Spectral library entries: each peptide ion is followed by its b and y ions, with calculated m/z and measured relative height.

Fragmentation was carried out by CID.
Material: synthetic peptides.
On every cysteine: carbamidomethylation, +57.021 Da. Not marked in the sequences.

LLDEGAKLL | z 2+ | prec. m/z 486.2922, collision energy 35
227.18	29	b2
245.19	12	y2
342.20	12	b3
364.20	2	b7(2+)
373.28	13	y3
420.74	10	b8(2+)
429.75	16	y8(2+)
444.32	5	y4
471.24	10	b4
501.34	21	y5
528.27	2	b5
599.30	9	b6
630.38	13	y6
727.40	18	b7
745.41	100	y7
840.48	30	b8
858.49	8	y8

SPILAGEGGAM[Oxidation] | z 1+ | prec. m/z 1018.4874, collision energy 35
298.18	2	b3
351.13	7	y4
411.26	4	b4
480.18	5	y5
482.30	12	b5
537.20	49	y6
539.32	7	b6
608.23	36	y7
668.36	45	b7
721.32	42	y8
725.38	16	b8
782.40	25	b9
834.40	10	y9
853.44	100	b10
931.46	2	y10

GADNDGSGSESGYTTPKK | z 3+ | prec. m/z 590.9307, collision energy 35
244.09	2	b3
358.14	2	b4
372.26	2	y3
441.24	4	y8(2+)
473.31	8	y4
549.28	2	y10(2+)
574.36	3	y5
577.79	16	y11(2+)
621.30	6	y12(2+)
707.33	20	y14(2+)
764.35	27	y15(2+)
812.84	15	b17(2+)
821.86	100	y16(2+)

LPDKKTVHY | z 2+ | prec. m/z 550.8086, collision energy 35
211.14	3	b2
319.14	10	y2
326.17	8	b3
388.23	9	y6(2+)
418.21	2	y3
445.74	21	y7(2+)
454.27	7	b4
460.27	100	b8(2+)
494.27	85	y8(2+)
519.26	8	y4
582.36	3	b5
647.35	13	y5
775.45	16	y6
782.48	9	b7
890.47	11	y7
919.54	1	b8
987.53	3	y8

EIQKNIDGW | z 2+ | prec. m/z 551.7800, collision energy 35
205.10	69	y1
243.13	16	b2
262.12	89	y2
371.19	22	b3
377.15	98	y3
421.22	2	b7(2+)
430.72	42	y7(2+)
449.74	27	b8(2+)
487.26	4	y8(2+)
490.23	24	y4
499.29	20	b4
604.27	53	y5
613.33	4	b5
726.41	27	b6
732.37	100	y6
841.44	36	b7
860.43	56	y7
898.46	53	b8
973.51	7	y8

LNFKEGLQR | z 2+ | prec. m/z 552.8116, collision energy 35
175.12	4	y1
228.13	23	b2
303.18	6	y2
365.71	8	y6(2+)
375.20	13	b3
401.73	2	b7(2+)
416.26	4	y3
439.25	59	y7(2+)
465.76	1	b8(2+)
473.28	58	y4
496.27	50	y8(2+)
503.30	4	b4
602.33	100	y5
632.34	14	b5
689.36	1	b6
730.42	52	y6
802.45	3	b7
877.49	43	y7
930.50	5	b8
991.53	2	y8

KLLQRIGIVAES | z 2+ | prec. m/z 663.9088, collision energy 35
242.19	2	b2
306.13	1	y3
355.27	2	b3
405.20	3	y4
461.81	13	b8(2+)
483.33	7	b4
486.78	2	y9(2+)
511.35	42	b9(2+)
518.28	6	y5
543.32	6	y10(2+)
546.87	41	b10(2+)
575.30	26	y6
599.86	8	y11(2+)
611.39	100	b11(2+)
639.43	14	b5
688.39	2	y7
752.51	13	b6
809.54	4	b7
844.49	6	y8
922.62	16	b8
972.55	10	y9
1021.69	10	b9
1085.63	23	y10
1092.73	4	b10
1198.72	17	y11

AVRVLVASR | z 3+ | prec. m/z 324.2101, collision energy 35
167.10	10	y3(2+)
171.11	6	b2
175.12	3	y1
213.64	10	b4(2+)
216.63	29	y4(2+)
262.15	20	y2
270.19	60	b5(2+)
273.17	2	y5(2+)
327.21	2	b3
333.19	100	y3
355.24	8	b7(2+)
398.76	1	b8(2+)
400.76	38	y7(2+)
426.28	14	b4
432.26	50	y4
450.29	4	y8(2+)
539.37	47	b5
638.43	6	b6

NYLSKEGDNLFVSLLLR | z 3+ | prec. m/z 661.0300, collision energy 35
278.11	12	b2
288.20	17	y2
350.74	3	y6(2+)
368.19	1	b6(2+)
391.20	18	b3
401.29	24	y3
424.27	8	y7(2+)
454.21	2	b8(2+)
478.23	5	b4
511.23	7	b9(2+)
514.37	20	y4
537.84	1	y9(2+)
567.77	27	b10(2+)
595.35	4	y10(2+)
601.40	67	y5
606.32	8	b5
623.86	10	y11(2+)
641.31	30	b11(2+)
688.38	5	y12(2+)
690.84	34	b12(2+)
700.47	66	y6
734.36	15	b13(2+)
735.37	7	b6
752.43	7	y13(2+)
790.90	6	b14(2+)
792.39	4	b7
795.95	43	y14(2+)
847.54	73	y7
852.49	100	y15(2+)
903.99	6	b16(2+)
907.42	5	b8
934.02	2	y16(2+)
960.62	2	y8
1021.46	4	b9
1074.67	1	y9
1134.54	11	b10
1281.61	2	b11

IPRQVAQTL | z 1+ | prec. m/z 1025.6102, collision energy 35
367.25	9	b3
495.30	4	b4
594.37	4	b5
659.37	3	y6
665.41	7	b6
793.47	11	b7
815.47	57	y7
894.52	15	b8
912.53	100	y8

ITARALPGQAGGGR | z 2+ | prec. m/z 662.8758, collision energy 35
215.14	3	b2
286.18	2	b3
346.18	3	y4
350.18	1	y8(2+)
417.22	5	y5
442.28	14	b4
454.77	1	b9(2+)
490.29	3	b10(2+)
513.31	8	b5
520.29	5	y11(2+)
545.28	2	y6
547.31	2	b12(2+)
555.81	9	y12(2+)
602.30	6	y7
606.33	3	y13(2+)
626.40	42	b6
699.35	100	y8
723.45	2	b7
780.47	4	b8
812.44	24	y9
883.47	43	y10
908.53	12	b9
979.57	10	b10
1036.59	5	b11
1093.61	10	b12
1150.63	8	b13

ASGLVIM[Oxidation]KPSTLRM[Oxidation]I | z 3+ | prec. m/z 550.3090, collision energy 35
216.10	1	b3
329.18	9	b4
408.74	2	b8(2+)
417.23	3	y7(2+)
428.25	15	b5
435.24	2	y3
457.26	1	b9(2+)
481.28	4	y8(2+)
500.78	1	b10(2+)
541.33	4	b6
554.80	2	y9(2+)
611.34	52	y10(2+)
649.37	1	y5
660.87	100	y11(2+)
688.37	1	b7
717.41	7	y12(2+)
736.40	2	y6
745.93	46	y13(2+)
789.44	2	y14(2+)
816.46	1	b8
833.45	4	y7